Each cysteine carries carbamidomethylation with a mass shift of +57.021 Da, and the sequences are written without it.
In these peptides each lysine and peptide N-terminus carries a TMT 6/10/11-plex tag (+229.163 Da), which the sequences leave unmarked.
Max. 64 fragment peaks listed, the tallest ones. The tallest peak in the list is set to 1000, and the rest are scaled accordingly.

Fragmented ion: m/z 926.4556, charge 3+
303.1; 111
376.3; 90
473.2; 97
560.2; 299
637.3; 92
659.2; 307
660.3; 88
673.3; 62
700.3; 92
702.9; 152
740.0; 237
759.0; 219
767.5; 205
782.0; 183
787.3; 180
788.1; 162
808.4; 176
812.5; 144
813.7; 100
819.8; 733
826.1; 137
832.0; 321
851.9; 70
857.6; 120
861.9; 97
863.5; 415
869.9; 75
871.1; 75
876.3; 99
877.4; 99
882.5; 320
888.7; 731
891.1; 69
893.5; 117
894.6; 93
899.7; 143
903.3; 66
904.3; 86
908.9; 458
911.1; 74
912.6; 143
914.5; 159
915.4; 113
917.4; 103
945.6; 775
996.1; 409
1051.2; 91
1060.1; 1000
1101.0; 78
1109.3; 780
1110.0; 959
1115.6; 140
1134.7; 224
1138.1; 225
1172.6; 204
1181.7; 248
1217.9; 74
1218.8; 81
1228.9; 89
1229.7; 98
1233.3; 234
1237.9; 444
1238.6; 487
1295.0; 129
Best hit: ITNDAREDEMEENLTQVGSILGN
Estimated probability: 99%
Mods: only the fixed ones
Calculated monoisotopic mass: 2776.3388 Da
Precursor error: +2.2 ppm
Intensity explained: 48%
Bonds covered: 15 of 22
From protein: Synaptosomal-associated protein 23 (SNAP23, O00161)
Position in protein: 143-165
Organism: Homo sapiens
Precursor neutral mass: 2776.345 Da
Peptide ends: one end was not made by the enzyme
Order not fixed by the main ion series: T2-D4, A5-E9, G22-N23
Peak annotations:
303.1; 111 y3
376.3; 90 none
473.2; 97 none
560.2; 299 y6
637.3; 92 b9²⁺
659.2; 307 y7
660.3; 88 y7+i
673.3; 62 b4
700.3; 92 none
702.9; 152 b10²⁺
740.0; 237 none
759.0; 219 none
767.5; 205 b11²⁺
782.0; 183 none
787.3; 180 y8
788.1; 162 none
808.4; 176 none
812.5; 144 none
813.7; 100 none
819.8; 733 none
826.1; 137 none
832.0; 321 b12²⁺
851.9; 70 none
857.6; 120 none
861.9; 97 none
863.5; 415 none
869.9; 75 none
871.1; 75 none
876.3; 99 none
877.4; 99 none
882.5; 320 none
888.7; 731 b13²⁺
891.1; 69 none
893.5; 117 none
894.6; 93 none
899.7; 143 none
903.3; 66 none
904.3; 86 none
908.9; 458 none
911.1; 74 none
912.6; 143 none
914.5; 159 none
915.4; 113 none
917.4; 103 none
945.6; 775 b14²⁺
996.1; 409 b15²⁺
1051.2; 91 none
1060.1; 1000 b16²⁺
1101.0; 78 none
1109.3; 780 b17²⁺
1110.0; 959 none
1115.6; 140 y11
1134.7; 224 none
1138.1; 225 b18²⁺
1172.6; 204 b19-H2O²⁺
1181.7; 248 b19²⁺
1217.9; 74 y22²⁺
1218.8; 81 none
1228.9; 89 none
1229.7; 98 none
1233.3; 234 none
1237.9; 444 b20²⁺
1238.6; 487 none
1295.0; 129 b21²⁺

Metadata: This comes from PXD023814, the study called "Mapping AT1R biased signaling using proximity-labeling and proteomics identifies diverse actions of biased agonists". In terms of species, the sample is from Homo sapiens. Sample conditions: material: cells (streptavidin-enriched proximity-labeled proteins); genotype: doxycycline-inducible AT1R-APEX overexpression; extract: biotin-streptavidin enrichment; method: TMT multiplexed labeling, Orbitrap. Proteins were digested with trypsin. Peptides were fragmented with CID. MS2 resolution: low (0.5 m/z tolerance).